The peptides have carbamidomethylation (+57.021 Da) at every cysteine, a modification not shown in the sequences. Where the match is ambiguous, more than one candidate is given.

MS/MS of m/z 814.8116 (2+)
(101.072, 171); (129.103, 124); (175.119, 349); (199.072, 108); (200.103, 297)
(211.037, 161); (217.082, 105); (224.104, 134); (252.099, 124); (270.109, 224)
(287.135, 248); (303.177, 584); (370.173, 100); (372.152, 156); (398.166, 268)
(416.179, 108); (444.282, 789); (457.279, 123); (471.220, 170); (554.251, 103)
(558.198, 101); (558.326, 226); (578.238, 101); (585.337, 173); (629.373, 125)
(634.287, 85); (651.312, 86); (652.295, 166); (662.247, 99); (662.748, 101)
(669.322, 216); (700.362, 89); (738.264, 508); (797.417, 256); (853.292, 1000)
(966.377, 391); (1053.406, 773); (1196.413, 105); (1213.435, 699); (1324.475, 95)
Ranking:
1) ESAQCSIDCCDQR [99%]
Mods: only the fixed ones
Molecular formula: C59H97N21O27S3
Mass error: +3.8 ppm
Measured neutral mass: 1627.609 Da
Order not fixed by the main ion series: E1-S2, A3-Q4, C10-D11
Fragment annotation: 101.072 imm Q, 175.119 y1, 199.072 b2-H2O, 200.103 int AQ, 217.082 b2, 270.109 b3-H2O, 287.135 int SAQ, 303.177 y2, 398.166 b4-H2O, 416.179 b4, 558.198 b5-H2O, 578.238 y4, 662.247 y10-H2O 2+, 662.748 y10-NH3 2+, 738.264 y5, 853.292 y6, 966.377 y7, 1053.406 y8, 1196.413 y9-NH3, 1213.435 y9, 1324.475 y10-NH3

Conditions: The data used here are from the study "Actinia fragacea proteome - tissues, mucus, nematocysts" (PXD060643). organism=Actinia fragacea. Conditions of this sample: extract: SDT buffer protein extract, trypsin digest. The digestion used trypsin. Fragment spectra were generated by HCD and measured on Q Exactive HF.